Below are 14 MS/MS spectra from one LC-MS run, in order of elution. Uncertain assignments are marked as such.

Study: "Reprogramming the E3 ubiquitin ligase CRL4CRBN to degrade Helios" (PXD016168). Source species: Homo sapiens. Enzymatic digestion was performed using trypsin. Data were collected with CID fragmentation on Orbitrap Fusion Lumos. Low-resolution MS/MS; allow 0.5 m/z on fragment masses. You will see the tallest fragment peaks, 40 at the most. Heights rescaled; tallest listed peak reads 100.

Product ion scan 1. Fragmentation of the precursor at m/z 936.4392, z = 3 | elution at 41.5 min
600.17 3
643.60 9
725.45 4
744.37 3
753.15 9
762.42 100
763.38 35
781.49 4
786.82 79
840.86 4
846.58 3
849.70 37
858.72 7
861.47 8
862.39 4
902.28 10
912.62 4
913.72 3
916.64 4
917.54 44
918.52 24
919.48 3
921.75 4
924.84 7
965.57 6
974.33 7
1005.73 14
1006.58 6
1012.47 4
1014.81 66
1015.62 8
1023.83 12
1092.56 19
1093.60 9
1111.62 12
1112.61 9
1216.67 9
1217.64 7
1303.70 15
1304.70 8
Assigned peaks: 762.42 -> y8, 861.47 -> y9 +V, 1005.73 -> y11 +GS, 1092.56 -> y12 +S, 753.15 -> y16++, 846.58 -> b6, 917.54 -> b7 +A, 1216.67 -> b10 +PTT, 1303.70 -> b11 +S, 858.72 -> b15++, 902.28 -> b16++ +S, 1023.83 -> b19++ +GSV, 849.70 -> b15-H2O++, 1014.81 -> b19-H2O++, 763.38 -> y8 isotope, 862.39 -> y9 isotope, 918.52 -> b7 isotope, 1006.58 -> y11 isotope, 1093.60 -> y12 isotope, 1217.64 -> b10 isotope, 1304.70 -> b11 isotope
Interpretation: [TMT6plex]-SPSEESAPTTSPESVSGSVPS[Formyl]SGSSGR (10%) / [TMT6plex]-SPSEESAPTTSPESVSGSVPSS[Formyl]GSSGR (10%) / [TMT6plex]-SPSEESAPTTSPESVSGSVPSSGS[Formyl]SGR (10%) / [TMT6plex]-SPSEESAPTTSPESVSGSVPSSGSS[Formyl]GR (10%)
These differ only in where the modification sits.

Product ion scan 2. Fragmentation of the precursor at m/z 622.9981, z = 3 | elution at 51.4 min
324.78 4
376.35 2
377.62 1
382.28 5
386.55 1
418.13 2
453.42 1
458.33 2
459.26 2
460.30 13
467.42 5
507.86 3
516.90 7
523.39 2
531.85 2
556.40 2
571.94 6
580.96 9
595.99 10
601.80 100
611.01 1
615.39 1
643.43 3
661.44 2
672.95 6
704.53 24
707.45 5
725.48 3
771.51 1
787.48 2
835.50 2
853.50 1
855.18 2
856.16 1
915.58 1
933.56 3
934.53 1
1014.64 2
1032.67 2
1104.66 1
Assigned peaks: 523.39 -> y2 +M[Oxidation]K[TMT6plex], 707.45 -> y4 +S[Dehydrated]D, 835.50 -> y5 +Q, 1104.66 -> y8 +AVV, 324.78 -> b3++ +[TMT6plex]-RFD, 382.28 -> b4++ +D, 933.56 -> b6 +AV, 467.42 -> b6++, 1032.67 -> b7 +V, 516.90 -> b7++, 580.96 -> b8++ +Q, 672.95 -> b10++ +S[Dehydrated]D, 458.33 -> b6-H2O++, 507.86 -> b7-H2O++, 571.94 -> b8-H2O++, 601.80 -> y9-H2O++ or y9-NH3++
Interpretation: [TMT6plex]-RFDDAVVQS[Dehydrated]DM[Oxidation]K[TMT6plex] (40%) / [TMT6plex]-RFDDAVVQSD[Dehydrated]M[Oxidation]K[TMT6plex] (15%) / [TMT6plex]-RFDD[Dehydrated]AVVQSDM[Oxidation]K[TMT6plex] (5%)
These differ only in where the modification sits.

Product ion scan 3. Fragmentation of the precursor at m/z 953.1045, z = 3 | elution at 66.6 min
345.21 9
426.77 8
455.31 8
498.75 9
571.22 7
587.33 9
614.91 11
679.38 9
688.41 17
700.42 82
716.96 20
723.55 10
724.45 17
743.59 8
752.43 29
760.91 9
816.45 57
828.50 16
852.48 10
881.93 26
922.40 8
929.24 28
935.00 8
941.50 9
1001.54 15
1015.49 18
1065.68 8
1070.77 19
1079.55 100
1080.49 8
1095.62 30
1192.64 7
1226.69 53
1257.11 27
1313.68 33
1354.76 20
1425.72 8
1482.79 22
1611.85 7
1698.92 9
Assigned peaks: 700.42 -> y6, 828.50 -> y7 +Q, 941.50 -> y8 +I, 1095.62 -> y10 +N[Ammonia-loss]G, 1226.69 -> y11 +M, 1354.76 -> y12 +Q, 1425.72 -> y13 +A, 1482.79 -> y14 +G, 1611.85 -> y15 +E, 1698.92 -> y16 +S, 587.33 -> b3 +[TMT6plex]-DNQ, 724.45 -> b4 +H, 852.48 -> b5 +Q, 426.77 -> b5++, 455.31 -> b6++ +G, 498.75 -> b7++ +S, 688.41 -> b10++ +YSE, 716.96 -> b11++ +G, 752.43 -> b12++ +A, 816.45 -> b13++ +Q, 881.93 -> b14++ +M, 1015.49 -> b17++ +N[Ammonia-loss]GI, 1079.55 -> b18++ +Q, 1192.64 -> b20++ +PE, 1313.68 -> b22++ +EI, 679.38 -> b10-H2O++, 743.59 -> b12-H2O++, 1070.77 -> b18-H2O++, 345.21 -> y3 or b1, 1257.11 -> y23++ or b21++
Interpretation: [TMT6plex]-DNQHQGSYSEGAQMN[Ammonia-loss]GIQPEEIGR (75%)

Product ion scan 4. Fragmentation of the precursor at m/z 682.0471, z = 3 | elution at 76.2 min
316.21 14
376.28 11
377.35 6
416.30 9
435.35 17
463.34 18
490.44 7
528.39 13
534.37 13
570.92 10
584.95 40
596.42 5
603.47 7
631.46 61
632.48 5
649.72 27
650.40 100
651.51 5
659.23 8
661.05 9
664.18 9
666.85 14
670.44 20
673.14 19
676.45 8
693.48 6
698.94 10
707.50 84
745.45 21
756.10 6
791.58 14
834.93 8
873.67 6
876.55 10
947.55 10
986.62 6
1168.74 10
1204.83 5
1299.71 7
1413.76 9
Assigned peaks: none made
Interpretation: no peptide assigned

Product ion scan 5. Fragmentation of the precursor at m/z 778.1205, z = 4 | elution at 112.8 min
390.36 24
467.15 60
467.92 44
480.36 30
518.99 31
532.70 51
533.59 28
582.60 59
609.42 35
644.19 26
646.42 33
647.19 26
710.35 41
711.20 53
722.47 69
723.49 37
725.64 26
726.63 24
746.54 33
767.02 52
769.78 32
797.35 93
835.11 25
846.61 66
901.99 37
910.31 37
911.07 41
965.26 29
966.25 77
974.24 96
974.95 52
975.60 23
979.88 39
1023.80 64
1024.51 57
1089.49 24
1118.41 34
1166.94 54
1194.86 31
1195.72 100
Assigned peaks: 725.64 -> y12++, 910.31 -> y15++ +QIQ, 974.24 -> y16++ +Q, 1023.80 -> y17++ +V, 1194.86 -> y21++, 480.36 -> b2 +[TMT6plex]-IH, 609.42 -> b3 +Q[Deamidated], 722.47 -> b4 +I, 390.36 -> b5++ +G, 532.70 -> b8++ +PGM, 582.60 -> b9++ +V, 646.42 -> b10++ +Q, 710.35 -> b11++ +Q, 767.02 -> b12++ +I, 965.26 -> y16-H2O++ or y16-NH3++, 723.49 -> b4 isotope
Interpretation: [TMT6plex]-IHQ[Deamidated]IGPGMVQQIQSVC[Carbamidomethyl]MEC[Carbamidomethyl]QGHGER (85%)
Mods: a TMT 6/10/11-plex tag on the N-terminus, deamidation on Q3, carbamidomethylation on C16 and carbamidomethylation on C19
Explained intensity: 40%
Backbone bonds with an ion: 10 of 24

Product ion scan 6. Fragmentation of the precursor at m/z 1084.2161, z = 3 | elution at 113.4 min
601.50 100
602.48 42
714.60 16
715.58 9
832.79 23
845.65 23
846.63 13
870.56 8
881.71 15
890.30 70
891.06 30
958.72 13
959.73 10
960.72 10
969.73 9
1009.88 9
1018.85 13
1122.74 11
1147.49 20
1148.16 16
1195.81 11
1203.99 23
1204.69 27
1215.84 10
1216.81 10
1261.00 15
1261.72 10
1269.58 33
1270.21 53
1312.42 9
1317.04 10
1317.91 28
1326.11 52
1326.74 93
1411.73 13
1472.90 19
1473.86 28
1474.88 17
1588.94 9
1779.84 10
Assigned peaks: 601.50 -> y4, 714.60 -> y5 +I, 845.65 -> y6 +M, 958.72 -> y7 +I, 1215.84 -> y9 +QE, 1472.90 -> y12 +GTV, 870.56 -> b7, 890.30 -> b16++, 1018.85 -> b19++ +GTV, 1147.49 -> b21++ +QE, 1203.99 -> b22++ +I, 1269.58 -> b23++ +M, 1326.11 -> b24++ +I, 1473.86 -> y27-H2O++, 1122.74 -> b9 or y20++, 602.48 -> y4 isotope, 715.58 -> y5 isotope, 846.63 -> y6 isotope
Interpretation: [TMT6plex]-GGPPGQFHDNAN[Deamidated]GGQNGTVQEIMIPAGK[TMT6plex] (45%) / [TMT6plex]-GGPPGQFHDNANGGQN[Deamidated]GTVQEIMIPAGK[TMT6plex] (35%) / [TMT6plex]-GGPPGQFHDN[Deamidated]ANGGQNGTVQEIMIPAGK[TMT6plex] (5%)
These differ only in where the modification sits.

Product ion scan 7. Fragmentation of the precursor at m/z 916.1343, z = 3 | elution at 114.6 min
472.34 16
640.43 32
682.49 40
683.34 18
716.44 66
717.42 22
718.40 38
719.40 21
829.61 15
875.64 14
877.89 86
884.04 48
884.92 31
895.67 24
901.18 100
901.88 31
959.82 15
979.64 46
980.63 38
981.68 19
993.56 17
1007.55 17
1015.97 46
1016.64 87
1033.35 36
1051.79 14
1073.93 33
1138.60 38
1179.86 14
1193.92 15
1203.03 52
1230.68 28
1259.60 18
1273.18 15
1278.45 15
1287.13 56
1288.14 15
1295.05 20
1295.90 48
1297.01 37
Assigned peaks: 682.49 -> y6, 959.82 -> y18++, 640.43 -> y18+++, 1015.97 -> y19++ +I, 1073.93 -> y20++ +D, 1203.03 -> y22++ +EE, 472.34 -> b2 +[TMT6plex]-LE, 716.44 -> b4 +ED, 829.61 -> b5 +I, 1033.35 -> b17++, 1179.86 -> b20++ +PPV, 1287.13 -> b22++ +TL, 1259.60 -> b9-NH3, 683.34 -> y6 isotope, 717.42 -> b4 isotope
Interpretation: [TMT6plex]-LEEDINS[Formyl]SMTNSTAASRPPVTLR (10%) / [TMT6plex]-LEEDINSSMTNS[Formyl]TAASRPPVTLR (5%) / [TMT6plex]-LEEDINSS[Formyl]MTNSTAASRPPVTLR (5%) / [TMT6plex]-LEEDINSSMT[Formyl]NSTAASRPPVTLR (5%)
These differ only in where the modification sits.

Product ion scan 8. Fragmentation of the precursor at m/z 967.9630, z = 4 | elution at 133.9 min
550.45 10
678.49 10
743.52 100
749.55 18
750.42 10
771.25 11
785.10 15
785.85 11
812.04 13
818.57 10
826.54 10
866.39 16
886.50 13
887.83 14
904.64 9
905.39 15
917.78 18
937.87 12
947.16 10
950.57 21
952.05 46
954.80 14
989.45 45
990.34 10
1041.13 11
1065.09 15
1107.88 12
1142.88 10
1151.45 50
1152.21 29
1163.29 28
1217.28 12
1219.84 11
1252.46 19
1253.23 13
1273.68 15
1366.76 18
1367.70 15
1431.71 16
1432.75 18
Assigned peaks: 550.45 -> y3 +SSK[TMT6plex], 678.49 -> y4 +Q, 749.55 -> y5 +A, 886.50 -> y6 +H, 1432.75 -> y12, 1151.45 -> y20++, 1219.84 -> y21++ +H, 866.39 -> y23+++ +SA, 1273.68 -> b9, 1431.71 -> b11 +SA, 785.10 -> b12++ +H, 1041.13 -> b27+++, 750.42 -> y5 isotope
Interpretation: [TMT6plex]-LAEEEDLFD[Dehydrated]SAHPEEGDLDLASESTAHAQSSK[TMT6plex] (15%) / [TMT6plex]-LAEEED[Dehydrated]LFDSAHPEEGDLDLASESTAHAQSSK[TMT6plex] (10%)
These differ only in where the modification sits.

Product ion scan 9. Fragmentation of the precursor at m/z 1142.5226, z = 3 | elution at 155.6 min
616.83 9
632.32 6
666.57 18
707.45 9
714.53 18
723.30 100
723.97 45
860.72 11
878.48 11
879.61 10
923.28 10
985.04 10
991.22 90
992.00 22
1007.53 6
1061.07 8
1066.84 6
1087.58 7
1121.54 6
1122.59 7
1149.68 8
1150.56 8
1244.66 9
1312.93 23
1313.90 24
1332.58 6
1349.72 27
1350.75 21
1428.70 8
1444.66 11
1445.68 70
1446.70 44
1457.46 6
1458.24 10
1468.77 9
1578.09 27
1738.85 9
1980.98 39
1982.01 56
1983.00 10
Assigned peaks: 707.45 -> y6, 878.48 -> y8 +GN, 1007.53 -> y9 +E, 1122.59 -> y10 +D, 1445.68 -> y13 +PPQ[Deamidated], 723.30 -> y13++, 1149.68 -> b8, 1349.72 -> b10 +TV, 1980.98 -> b16, 991.22 -> b16++, 1578.09 -> b27++, 1428.70 -> y13-NH3, 1332.58 -> b10-NH3, 860.72 -> b14-H2O++, 1121.54 -> a8, 1350.75 -> b10 isotope, 1446.70 -> y13 isotope, 1982.01 -> b16 isotope
Interpretation: [TMT6plex]-DNSDFDLLTVSETANEPPQ[Deamidated]DEGNSFNSPR (70%) / [TMT6plex]-DNSDFDLLTVSETANEPPQDEGN[Deamidated]SFNSPR (10%)
These differ only in where the modification sits.

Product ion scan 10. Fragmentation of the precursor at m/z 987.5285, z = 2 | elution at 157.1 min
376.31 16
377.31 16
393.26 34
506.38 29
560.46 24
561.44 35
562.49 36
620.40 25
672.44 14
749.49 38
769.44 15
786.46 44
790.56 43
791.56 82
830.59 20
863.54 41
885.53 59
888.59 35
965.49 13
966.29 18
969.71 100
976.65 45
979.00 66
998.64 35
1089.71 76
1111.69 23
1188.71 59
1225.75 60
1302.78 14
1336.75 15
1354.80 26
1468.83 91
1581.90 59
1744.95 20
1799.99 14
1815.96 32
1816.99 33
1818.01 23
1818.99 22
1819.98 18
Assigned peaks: 672.44 -> y6, 786.46 -> y7 +N, 885.53 -> y8 +V, 998.64 -> y9 +I, 1111.69 -> y10 +L, 1225.75 -> y11 +N, 1354.80 -> y12 +E, 1468.83 -> y13 +N, 1581.90 -> y14 +I, 791.56 -> y14++, 393.26 -> b1 +[TMT6plex]-Y, 506.38 -> b2 +I, 620.40 -> b3 +N, 749.49 -> b4 +E, 863.54 -> b5 +N, 976.65 -> b6 +L, 1089.71 -> b7 +I, 1188.71 -> b8 +V, 1302.78 -> b9 +N, 1799.99 -> b14, 769.44 -> y7-NH3, 1336.75 -> y12-H2O, 979.00 -> parent-H2O++
Interpretation: [TMT6plex]-YINENLIVNTD[Dehydrated]ELGR (40%) / [TMT6plex]-YINENLIVNT[Dehydrated]DELGR (30%) / [TMT6plex]-YINENLIVNTDE[Dehydrated]LGR (15%)
These differ only in where the modification sits.

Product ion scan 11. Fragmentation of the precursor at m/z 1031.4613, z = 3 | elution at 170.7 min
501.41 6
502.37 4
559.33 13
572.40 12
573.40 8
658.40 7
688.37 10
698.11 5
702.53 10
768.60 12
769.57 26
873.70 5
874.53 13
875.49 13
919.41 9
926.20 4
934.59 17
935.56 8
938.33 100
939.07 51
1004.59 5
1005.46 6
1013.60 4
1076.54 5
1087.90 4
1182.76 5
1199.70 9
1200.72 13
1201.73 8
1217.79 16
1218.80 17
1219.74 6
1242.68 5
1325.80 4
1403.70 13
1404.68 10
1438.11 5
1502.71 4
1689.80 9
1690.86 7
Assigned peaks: 559.33 -> y5, 688.37 -> y6 +E, 874.53 -> y8 +GE, 1005.46 -> y9 +M, 1076.54 -> y10 +A, 1403.70 -> y13 +PTE, 702.53 -> y13++, 926.20 -> y17++, 919.41 -> b5, 1242.68 -> b8 +LPL, 1689.80 -> b12, 658.40 -> b4-H3PO4, 934.59 -> b6-H3PO4, 1325.80 -> b9-H2O, 1218.80 -> b20-H3PO4++, 1004.59 -> a6, 1404.68 -> y13 isotope, 1690.86 -> b12 isotope
Interpretation: [TMT6plex]-EES[Phospho]TYLPLTSMQPTEAMGEEPSRAE (75%) / [TMT6plex]-EEST[Phospho]YLPLTSMQPTEAMGEEPSRAE (15%)
These differ only in where the modification sits.

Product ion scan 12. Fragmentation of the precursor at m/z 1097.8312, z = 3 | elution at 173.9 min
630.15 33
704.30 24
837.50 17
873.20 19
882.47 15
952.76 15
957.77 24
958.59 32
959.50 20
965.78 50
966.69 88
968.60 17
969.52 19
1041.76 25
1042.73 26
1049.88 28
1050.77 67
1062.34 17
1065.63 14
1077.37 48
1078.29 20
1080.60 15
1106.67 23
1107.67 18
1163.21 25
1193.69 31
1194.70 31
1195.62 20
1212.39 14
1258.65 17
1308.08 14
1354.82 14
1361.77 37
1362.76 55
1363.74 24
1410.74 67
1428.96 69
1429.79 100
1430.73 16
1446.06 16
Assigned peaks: 837.50 -> y7, 968.60 -> y8 +M, 1212.39 -> y10 +PM[Oxidation], 965.78 -> y18++, 1049.88 -> y20++ +PA, 1106.67 -> b9, 1193.69 -> b10 +S, 1361.77 -> b12 +PA, 1107.67 -> b9 isotope
Interpretation: [TMT6plex]-GAINMGDAFSPAPAGNQGPPPM[Oxidation]MGMN[Deamidated]MNNR (20%) / [TMT6plex]-GAINMGDAFSPAPAGNQGPPPM[Oxidation]MGMNMNN[Deamidated]R (20%) / [TMT6plex]-GAINMGDAFSPAPAGNQGPPPMM[Oxidation]GMN[Deamidated]MNNR (15%) / [TMT6plex]-GAINMGDAFSPAPAGNQGPPPM[Oxidation]MGMNMN[Deamidated]NR (15%)
These differ only in where the modification sits.

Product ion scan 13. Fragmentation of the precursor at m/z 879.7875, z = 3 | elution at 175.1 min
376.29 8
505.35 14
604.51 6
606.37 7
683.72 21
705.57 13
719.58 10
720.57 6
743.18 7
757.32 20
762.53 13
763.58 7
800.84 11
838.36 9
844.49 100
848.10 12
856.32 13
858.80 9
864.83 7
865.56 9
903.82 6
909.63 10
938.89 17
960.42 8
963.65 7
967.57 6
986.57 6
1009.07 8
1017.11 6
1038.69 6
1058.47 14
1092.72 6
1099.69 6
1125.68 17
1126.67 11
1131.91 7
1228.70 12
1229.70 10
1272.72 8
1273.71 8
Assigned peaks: 376.29 -> y1 +K[TMT6plex], 505.35 -> y2 +E, 604.51 -> y3 +V, 762.53 -> y5 +GT, 909.63 -> y6 +F, 1038.69 -> y7 +Q[Deamidated], 1125.68 -> y8 +S, 1272.72 -> y9 +F, 986.57 -> b8, 1099.69 -> b9 +I, 1228.70 -> b10 +E, 757.32 -> b12++ +HF, 800.84 -> b13++ +S, 938.89 -> b15++ +Q[Deamidated]F, 1131.91 -> b19++, 683.72 -> b11++ or y16-H2O+++, 705.57 -> y4 or y10++, 763.58 -> y5 isotope, 1126.67 -> y8 isotope, 1229.70 -> b10 isotope, 1273.71 -> y9 isotope
Interpretation: [TMT6plex]-GDVAEGDLIEHFSQ[Deamidated]FGTVEK[TMT6plex] (95%)
Mods: a TMT 6/10/11-plex tag on the N-terminus, deamidation on Q14 and a TMT 6/10/11-plex tag on K20
Explained intensity: 48%
Backbone bonds with an ion: 11 of 19

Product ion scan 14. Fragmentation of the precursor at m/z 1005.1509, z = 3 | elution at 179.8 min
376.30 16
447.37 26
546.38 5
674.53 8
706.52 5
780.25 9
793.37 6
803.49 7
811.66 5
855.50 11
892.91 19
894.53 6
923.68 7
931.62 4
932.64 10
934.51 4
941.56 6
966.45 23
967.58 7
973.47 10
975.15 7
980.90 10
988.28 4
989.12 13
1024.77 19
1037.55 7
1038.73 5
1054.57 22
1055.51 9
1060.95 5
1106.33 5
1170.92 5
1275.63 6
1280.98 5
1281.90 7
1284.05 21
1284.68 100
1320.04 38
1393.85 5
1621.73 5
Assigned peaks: 376.30 -> y1 +K[TMT6plex], 447.37 -> y2 +A, 546.38 -> y3 +V, 674.53 -> y4 +Q, 803.49 -> y5 +E, 966.45 -> y6 +Y, 1037.55 -> y7 +A, 980.90 -> y15++, 1060.95 -> y16++ +C[Carbamidomethyl], 706.52 -> b4, 793.37 -> b5 +S, 894.53 -> b6 +T, 1054.57 -> b7 +C[Carbamidomethyl], 1621.73 -> b12, 811.66 -> b12++, 989.12 -> b15++ +IEL, 1024.77 -> b16++ +A, 1106.33 -> b17++ +Y, 1284.05 -> b20++ +EQV, 1320.04 -> b21++ +A, 967.58 -> y6 isotope, 1038.73 -> y7 isotope, 1055.51 -> b7 isotope
Interpretation: [TMT6plex]-EEFASTC[Carbamidomethyl]PD[Dehydrated]DEEIELAYEQVAK[TMT6plex] (30%) / [TMT6plex]-EEFASTC[Carbamidomethyl]PDD[Dehydrated]EEIELAYEQVAK[TMT6plex] (30%) / [TMT6plex]-EEFASTC[Carbamidomethyl]PDDEE[Dehydrated]IELAYEQVAK[TMT6plex] (10%) / [TMT6plex]-EEFASTC[Carbamidomethyl]PDDE[Dehydrated]EIELAYEQVAK[TMT6plex] (10%)
These differ only in where the modification sits.